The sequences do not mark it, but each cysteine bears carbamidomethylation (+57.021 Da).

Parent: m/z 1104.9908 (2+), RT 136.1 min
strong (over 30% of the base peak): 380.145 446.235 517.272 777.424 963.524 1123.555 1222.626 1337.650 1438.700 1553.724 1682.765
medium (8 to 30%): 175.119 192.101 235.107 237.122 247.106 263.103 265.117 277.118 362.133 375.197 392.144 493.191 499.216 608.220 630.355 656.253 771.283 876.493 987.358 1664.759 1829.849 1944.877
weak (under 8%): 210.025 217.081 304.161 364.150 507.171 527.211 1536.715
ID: YTDFEDTDVCSVFLAAAER
Confidence: 0.99
Modified residues: only the fixed ones
Molecular formula: C96H141N23O35S
Theoretical neutral mass: 2207.9681 Da
Error: -0.5 ppm
Cleavages seen: 17 of 18
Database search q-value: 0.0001
Neutral mass: 2207.967 Da
Order not fixed by the main ion series: Y1-T2
Fragment ions:
175.12 → y1
217.08 → int TD
235.11 → int DF-CO
237.12 → a2
247.11 → b2-H2O
263.10 → int DF
265.12 → b2
277.12 → int FE
304.16 → y2
362.13 → b3-H2O
364.15 → int TDF
375.20 → y3
380.15 → b3
392.14 → int DFE
446.24 → y4
493.19 → int TDFE
499.22 → a4
507.17 → int DFED
517.27 → y5
527.21 → b4
630.36 → y6
656.25 → b5
771.28 → b6
777.42 → y7
876.49 → y8
963.52 → y9
987.36 → b8
1123.56 → y10
1222.63 → y11
1337.65 → y12
1438.70 → y13
1553.72 → y14
1664.76 → y15-H2O
1682.77 → y15
1829.85 → y16
1944.88 → y17

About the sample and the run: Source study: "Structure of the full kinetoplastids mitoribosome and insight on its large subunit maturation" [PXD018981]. The study's record names Leishmania tarentolae and Trypanosoma cruzi cruzi. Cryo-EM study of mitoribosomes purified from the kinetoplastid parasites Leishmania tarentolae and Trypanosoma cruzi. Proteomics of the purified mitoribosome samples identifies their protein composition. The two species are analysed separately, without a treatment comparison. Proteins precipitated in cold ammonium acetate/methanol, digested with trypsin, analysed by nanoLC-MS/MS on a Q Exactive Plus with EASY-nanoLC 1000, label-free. Protease for the digest: trypsin.